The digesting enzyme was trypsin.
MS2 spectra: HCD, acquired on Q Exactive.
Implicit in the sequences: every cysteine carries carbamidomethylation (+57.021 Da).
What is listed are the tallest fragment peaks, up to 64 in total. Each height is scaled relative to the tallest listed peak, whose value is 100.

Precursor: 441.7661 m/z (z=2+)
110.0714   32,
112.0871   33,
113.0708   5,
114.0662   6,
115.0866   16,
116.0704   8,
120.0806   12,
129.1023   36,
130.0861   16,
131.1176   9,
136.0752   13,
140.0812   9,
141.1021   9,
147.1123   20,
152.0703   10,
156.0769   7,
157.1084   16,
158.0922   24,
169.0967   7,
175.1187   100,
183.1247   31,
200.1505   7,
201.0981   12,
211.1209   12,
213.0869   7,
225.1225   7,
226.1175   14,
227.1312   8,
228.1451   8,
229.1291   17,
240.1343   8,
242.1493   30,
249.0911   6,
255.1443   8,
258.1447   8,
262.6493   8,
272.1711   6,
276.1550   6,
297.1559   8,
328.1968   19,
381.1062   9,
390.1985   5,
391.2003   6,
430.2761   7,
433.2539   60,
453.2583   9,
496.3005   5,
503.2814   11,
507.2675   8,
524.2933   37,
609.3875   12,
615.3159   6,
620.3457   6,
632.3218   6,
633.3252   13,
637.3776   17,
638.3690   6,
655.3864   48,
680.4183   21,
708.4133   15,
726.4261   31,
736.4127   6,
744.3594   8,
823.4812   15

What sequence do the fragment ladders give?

A neutral mass of 881.518 Da follows from the precursor at m/z 441.7661 with charge 2+.

From the C-terminus, the y series, with water plus one proton (19.018) as its origin:
y1 175.1187: +156.1009 = R
y? 430.2761: +255.1574 = perhaps R + V (order unknown)
y? 655.3864: +225.1103 = perhaps P + Q (order unknown)
y? 726.4261: +71.0397 = A
Spacing between the final y ion and MH+: 156.10 = R

b ladder as read from the N-terminus, with a proton (1.007) as the base:
b2 228.1451: +227.1378 = perhaps A + R, or L/I + N, or Q + V (order unknown)
b4 453.2583: +225.1132 = perhaps P + Q (order unknown)
b5 524.2933: +71.0350 = A
b6 637.3776: +113.0843 = L/I
b7 708.4133: +71.0357 = A
The whole peptide (MH+ - H2O) lies 156.10 above the last b ion, matching R

Putting the steps together: RA<gap 225.1132>ALAR. This is not a full sequence. Any L could be I.

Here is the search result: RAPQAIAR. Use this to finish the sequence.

The gap of 225.1132 is PQ, calculated 225.111.
Its calculated mass is 881.520 Da, and the precursor gives 881.518.

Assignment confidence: 99%
Peak identities:
  175.1187 y1
  430.2761 y4
  655.3864 y6
  328.1968 y6(2+)
  726.4261 y7
  228.1451 b2
  453.2583 b4
  227.1312 b4(2+)
  524.2933 b5
  262.6493 b5(2+)
  637.3776 b6
  708.4133 b7
  157.1084 y1-H2O
  158.0922 y1-NH3
  229.1291 y2-NH3
  211.1209 b2-NH3
  507.2675 b5-NH3
  620.3457 b6-NH3
  200.1505 a2
  496.3005 a5
  680.4183 a7
  433.2539 precursor-NH3(2+)
  141.1021 int AP-CO
  169.0967 int AP
  226.1175 int PQ
  297.1559 int APQ
  112.0871 imm R-NH3